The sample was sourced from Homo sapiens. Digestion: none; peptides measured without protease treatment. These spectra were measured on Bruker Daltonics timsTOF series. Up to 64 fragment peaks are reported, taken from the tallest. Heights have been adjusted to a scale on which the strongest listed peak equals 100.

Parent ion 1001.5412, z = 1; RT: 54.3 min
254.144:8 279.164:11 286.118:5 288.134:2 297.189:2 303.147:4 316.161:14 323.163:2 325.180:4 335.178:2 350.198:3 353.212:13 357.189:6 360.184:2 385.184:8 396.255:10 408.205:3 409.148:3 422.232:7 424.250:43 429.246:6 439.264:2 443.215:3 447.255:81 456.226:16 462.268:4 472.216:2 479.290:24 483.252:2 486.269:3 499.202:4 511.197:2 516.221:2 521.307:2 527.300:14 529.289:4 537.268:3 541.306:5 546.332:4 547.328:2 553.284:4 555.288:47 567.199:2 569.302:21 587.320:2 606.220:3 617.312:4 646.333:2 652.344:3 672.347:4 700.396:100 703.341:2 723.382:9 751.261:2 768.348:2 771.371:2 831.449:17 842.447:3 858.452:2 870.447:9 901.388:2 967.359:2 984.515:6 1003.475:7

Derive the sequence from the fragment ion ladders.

At charge 1+, a precursor m/z of 1001.5412 gives a neutral mass of 1000.534 Da.

From a start of water plus a proton (19.018), the y ions read from the C-terminal end:
y2 279.164: +260.146 = possibly F + L/I
y3 350.198: +71.034 = A
y4 447.255: +97.057 = P
y5 546.332: +99.077 = V
y7 700.396: +154.064 = possibly G + P
y8 831.449: +131.053 = M
From the end of the y ladder to the whole peptide (MH+): 170.09 = possibly A + V, or G + L/I

The b series is read from the N-terminus and starts from a proton (1.007):
b? 456.226: +455.219 = a stretch that the mass alone does not identify
b? 555.288: +99.062 = V
b? 652.344: +97.056 = P
b? 723.382: +71.038 = A
b? 870.447: +147.065 = F
Beyond the last b ion, up to the whole peptide (MH+, less water): 113.08 = L/I

What the steps support is <170.09>M<154.064>VPAFL; they leave the rest open. L is written for L/I.

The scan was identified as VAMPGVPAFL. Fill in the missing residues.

170.09 Da is VA, whose residues add up to 170.106.
154.064 Da is PG, whose residues add up to 154.074.
Total: 1000.542 Da calculated, 1000.534 Da from the precursor.

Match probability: 99%
Ion assignments:
- int PGV, 254.14
- y2, 279.16
- int MPG, 286.12
- int PAF, 316.16
- int GVPA, 325.18
- y3, 350.20
- int MPGV, 385.18
- int PGVPA, 422.23
- y4-H2O, 429.25
- y4, 447.26
- b5, 456.23
- a6, 527.30
- b6-H2O, 537.27
- y5, 546.33
- y5 isotope, 547.33
- b6, 555.29
- int PGVPAF, 569.30
- b7, 652.34
- y7, 700.40
- b8, 723.38
- y8, 831.45
- a9, 842.45
- b9, 870.45
- parent-NH3, 984.52